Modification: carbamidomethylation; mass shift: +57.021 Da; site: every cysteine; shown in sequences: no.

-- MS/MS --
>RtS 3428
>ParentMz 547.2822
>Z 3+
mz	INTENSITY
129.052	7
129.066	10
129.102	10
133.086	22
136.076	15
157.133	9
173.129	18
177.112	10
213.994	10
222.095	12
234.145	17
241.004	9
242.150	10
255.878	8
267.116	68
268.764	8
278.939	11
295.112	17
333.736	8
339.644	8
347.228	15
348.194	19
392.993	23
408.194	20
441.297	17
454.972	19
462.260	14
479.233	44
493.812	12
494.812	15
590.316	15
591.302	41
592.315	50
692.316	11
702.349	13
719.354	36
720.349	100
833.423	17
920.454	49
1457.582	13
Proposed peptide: MYLALQSLEQ(deam)DLSK
Probability: 99%
Elemental formula: C72H118N16O25S
Monoisotopic mass: 1638.8175 Da
Explained intensity: 61%
Bond coverage: 11 of 13
Protein match: Mediator of RNA polymerase II transcription subunit 1 (MED1, Q15648)
Location: 173-186
Species: Homo sapiens
Fragment ions: 129.102 y1-H2O | 136.076 Imm-Y | 234.145 y2 | 242.150 LQ internal | 267.116 a2 | 295.112 b2 | 347.228 y3 | 348.194 YLA internal | 408.194 b3 | 462.260 y4 | 479.233 b4 | 591.302 y5 | 592.315 b5 | 720.349 y6 | 833.423 y7 | 920.454 y8

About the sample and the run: Sample source (organism): Homo sapiens. Protein digestion was performed with trypsin. Fragmentation mode: HCD.